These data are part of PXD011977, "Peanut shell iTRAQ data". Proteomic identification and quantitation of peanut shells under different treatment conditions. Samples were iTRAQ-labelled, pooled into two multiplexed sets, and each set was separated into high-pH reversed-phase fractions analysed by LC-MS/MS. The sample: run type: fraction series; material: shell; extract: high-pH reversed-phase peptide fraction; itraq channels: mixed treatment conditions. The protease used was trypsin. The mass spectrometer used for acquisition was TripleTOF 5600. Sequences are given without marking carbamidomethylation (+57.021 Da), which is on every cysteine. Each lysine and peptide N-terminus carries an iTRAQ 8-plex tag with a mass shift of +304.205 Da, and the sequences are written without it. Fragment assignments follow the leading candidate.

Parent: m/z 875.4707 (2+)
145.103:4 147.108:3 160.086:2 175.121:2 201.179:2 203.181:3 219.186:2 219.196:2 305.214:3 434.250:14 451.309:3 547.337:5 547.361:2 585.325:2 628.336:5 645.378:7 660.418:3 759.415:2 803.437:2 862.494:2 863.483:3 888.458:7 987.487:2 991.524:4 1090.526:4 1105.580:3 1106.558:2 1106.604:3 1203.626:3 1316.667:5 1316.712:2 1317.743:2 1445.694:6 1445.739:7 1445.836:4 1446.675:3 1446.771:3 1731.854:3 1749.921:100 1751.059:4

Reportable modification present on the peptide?
Negative.

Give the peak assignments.
175.12 = y(1), 305.21 = tag ion, 434.25 = b(1), 547.34 = b(2), 628.34 = y(5)-NH3, 645.38 = y(5), 660.42 = b(3), 759.42 = y(6), 862.49 = b(5), 888.46 = y(7), 991.52 = b(6), 1090.53 = y(9), 1105.58 = b(7), 1316.67 = y(11)

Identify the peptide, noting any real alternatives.
ELLSDENPPLYR
Confidence: almost certain
Alternative assignments: n/a